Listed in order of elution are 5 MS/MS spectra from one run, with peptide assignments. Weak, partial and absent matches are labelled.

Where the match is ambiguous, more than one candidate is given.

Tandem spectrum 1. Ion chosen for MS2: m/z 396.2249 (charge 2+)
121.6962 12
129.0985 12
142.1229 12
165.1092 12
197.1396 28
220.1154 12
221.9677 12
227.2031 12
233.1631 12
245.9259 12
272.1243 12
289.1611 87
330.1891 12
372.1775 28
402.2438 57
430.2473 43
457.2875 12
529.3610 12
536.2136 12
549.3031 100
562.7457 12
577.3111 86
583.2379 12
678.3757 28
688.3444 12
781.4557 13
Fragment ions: nothing assigned
Interpretation: no confident match

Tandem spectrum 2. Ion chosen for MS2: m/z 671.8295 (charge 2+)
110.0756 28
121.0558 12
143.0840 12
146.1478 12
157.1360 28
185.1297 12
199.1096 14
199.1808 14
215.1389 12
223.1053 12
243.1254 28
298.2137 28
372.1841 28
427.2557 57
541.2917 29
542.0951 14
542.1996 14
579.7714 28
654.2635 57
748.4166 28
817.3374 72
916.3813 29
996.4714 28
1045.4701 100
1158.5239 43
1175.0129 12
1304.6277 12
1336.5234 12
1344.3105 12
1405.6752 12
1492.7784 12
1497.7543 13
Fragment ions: 916.3813 = y7 | 1045.4701 = y8 | 1158.5239 = y9 | 579.7714 = y9²⁺ | 185.1297 = b2 | 298.2137 = b3 | 427.2557 = b4 | 157.1360 = a2
Interpretation: LAIEKM[Oxidation]SEDYK (0.90)
Share of listed intensity explained: 39%
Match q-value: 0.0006
Source protein: Regulator of G-protein signaling like 1 (Rgsl1, A0A5F8MPV0)
Location: 624-634
Order not shown by the fragments: L1-A2, K5-K11

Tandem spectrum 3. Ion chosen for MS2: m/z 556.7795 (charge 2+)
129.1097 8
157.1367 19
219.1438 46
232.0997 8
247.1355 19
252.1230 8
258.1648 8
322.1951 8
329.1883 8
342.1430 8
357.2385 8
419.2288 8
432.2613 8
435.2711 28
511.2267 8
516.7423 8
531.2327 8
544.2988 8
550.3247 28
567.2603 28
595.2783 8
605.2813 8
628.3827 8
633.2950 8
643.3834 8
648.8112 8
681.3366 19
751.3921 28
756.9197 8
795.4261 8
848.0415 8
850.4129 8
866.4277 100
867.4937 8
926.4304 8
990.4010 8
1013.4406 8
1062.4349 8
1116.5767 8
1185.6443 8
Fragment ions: 322.1951 = y2 | 567.2603 = y4 | 751.3921 = y6 | 866.4277 = y7 | 247.1355 = b2 | 219.1438 = a2
Interpretation: VFDAIMNFR (0.75)

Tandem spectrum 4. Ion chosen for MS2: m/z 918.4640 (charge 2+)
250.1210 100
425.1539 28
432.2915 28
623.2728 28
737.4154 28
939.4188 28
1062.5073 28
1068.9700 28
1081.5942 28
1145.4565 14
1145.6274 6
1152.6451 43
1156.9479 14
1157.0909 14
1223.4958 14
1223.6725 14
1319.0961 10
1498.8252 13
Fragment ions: 432.2915 = y4 | 1081.5942 = y9 | 1152.6451 = y10 | 1223.6725 = y11 | 250.1210 = a2
Interpretation: NYFTSAAYPELFIATK (0.90)
Share of listed intensity explained: 45%
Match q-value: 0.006
Source protein: Interleukin-1 alpha (Il1a, P01582)
Location: 235-250
Order not shown by the fragments: N1-S5, Y8-F12, I13-K16

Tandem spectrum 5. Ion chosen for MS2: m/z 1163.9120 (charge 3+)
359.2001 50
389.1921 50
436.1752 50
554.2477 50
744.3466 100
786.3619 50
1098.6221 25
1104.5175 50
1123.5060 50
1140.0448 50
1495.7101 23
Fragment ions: 359.2001 = y3 | 744.3466 = y7 | 1098.6221 = y10 | 1104.5175 = b19²⁺ | 1140.0448 = b20²⁺ | 786.3619 = b14-NH3²⁺
Interpretation: VLHPPPDQENVQYADLDFEAILLQPSNSPDK (0.60)

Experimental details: The biological material was derived from Mus musculus. The study tests whether the secretome (soluble factors and extracellular vesicles) of spleen-derived mouse macrophages polarized with different stimuli supports neuronal growth and recovery after spinal cord injury. Proteomics compares the secreted proteins of macrophages polarized with IFN-γ+LPS, IL-4+IL-13 or IL-10+TGF-β1. Conditioned medium concentrated on 5 kDa filters, TCA precipitated, short SDS-PAGE (GeLC), in-gel trypsin digestion; nanoLC C18 with DMSO/formic acid mobile phases on TripleTOF 6600, positive ESI, DDA and SWATH acquisition. Sample details: strain: C57BL/6; material: secretome (conditioned medium) of spleen-derived macrophages; medium: RPMI with 1% penicillin-streptomycin (serum-free, 12 h conditioning). Digestion protease: trypsin. Acquisition instrument: TripleTOF 6600.